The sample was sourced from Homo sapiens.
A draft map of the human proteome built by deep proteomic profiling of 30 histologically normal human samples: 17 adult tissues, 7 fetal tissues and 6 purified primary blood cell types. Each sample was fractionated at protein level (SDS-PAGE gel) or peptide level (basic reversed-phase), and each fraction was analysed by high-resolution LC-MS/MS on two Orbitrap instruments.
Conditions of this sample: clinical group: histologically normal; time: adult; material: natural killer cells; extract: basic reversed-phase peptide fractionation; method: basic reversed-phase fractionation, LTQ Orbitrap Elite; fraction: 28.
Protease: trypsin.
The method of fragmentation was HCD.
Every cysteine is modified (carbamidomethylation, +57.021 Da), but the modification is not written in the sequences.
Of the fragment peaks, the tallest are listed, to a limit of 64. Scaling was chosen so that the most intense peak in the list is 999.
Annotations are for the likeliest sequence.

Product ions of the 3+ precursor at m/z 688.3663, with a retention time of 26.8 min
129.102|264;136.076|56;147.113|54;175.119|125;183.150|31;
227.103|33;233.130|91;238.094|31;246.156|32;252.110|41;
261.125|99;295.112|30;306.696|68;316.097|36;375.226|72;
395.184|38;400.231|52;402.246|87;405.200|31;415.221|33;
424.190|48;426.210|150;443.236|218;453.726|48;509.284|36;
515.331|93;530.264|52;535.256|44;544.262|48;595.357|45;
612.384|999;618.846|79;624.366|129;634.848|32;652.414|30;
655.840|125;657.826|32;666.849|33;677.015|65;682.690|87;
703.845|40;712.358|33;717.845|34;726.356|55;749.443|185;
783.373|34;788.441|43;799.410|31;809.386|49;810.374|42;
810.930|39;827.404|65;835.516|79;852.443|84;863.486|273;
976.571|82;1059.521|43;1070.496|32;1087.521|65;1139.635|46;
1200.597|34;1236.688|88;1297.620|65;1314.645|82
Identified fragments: 175.119 y(1)+ +R, 246.156 y(2)+ +A, 402.246 y(4)+ +GV, 515.331 y(5)+ +I, 612.384 y(6)+ +P, 306.696 y(6)++, 749.443 y(7)+ +H, 375.226 y(7)++, 863.486 y(8)+ +N, 976.571 y(9)+ +I, 1139.635 y(10)+ +Y, 1236.688 y(11)+ +P, 618.846 y(11)++, 810.930 y(15)++, 443.236 b(3)+ +(+43.01)-RKD, 726.356 b(6)+ +PEG, 827.404 b(7)+ +T, 1087.521 b(9)+ +PY, 544.262 b(9)++, 1200.597 b(10)+ +I, 1314.645 b(11)+ +N, 657.826 b(11)++, 595.357 y(6)-NH3+, 426.210 b(3)-NH3+, 809.386 b(7)-H2O+, 810.374 b(7)-NH3+, 405.200 b(7)-H2O++, 453.726 b(8)-H2O++, 1070.496 b(9)-NH3+, 535.256 b(9)-H2O++, 1297.620 b(11)-NH3+, 717.845 b(12)-NH3++, 799.410 a(7)+, 1059.521 a(9)+, 682.690 parent-NH3+++, 227.103 internal-PE, 233.130 internal-PY-CO, 252.110 internal-NH, 261.125 internal-PY, 136.076 imm. Y
Sequences that fit:
- (+43.01)-RKDPEGTPYINHPIGVAR, 0.99
Elemental formula: C90H143N29O27
Calculated monoisotopic mass: 2062.0708 Da
Bond coverage: 12 of 17
Source protein: Guanosine-3',5'-bis(diphosphate) 3'-pyrophosphohydrolase MESH1 (HDDC3, Q8N4P3)
Species: Homo sapiens
Stretches of unproven order: R1-D3, P4-G6, G15-V16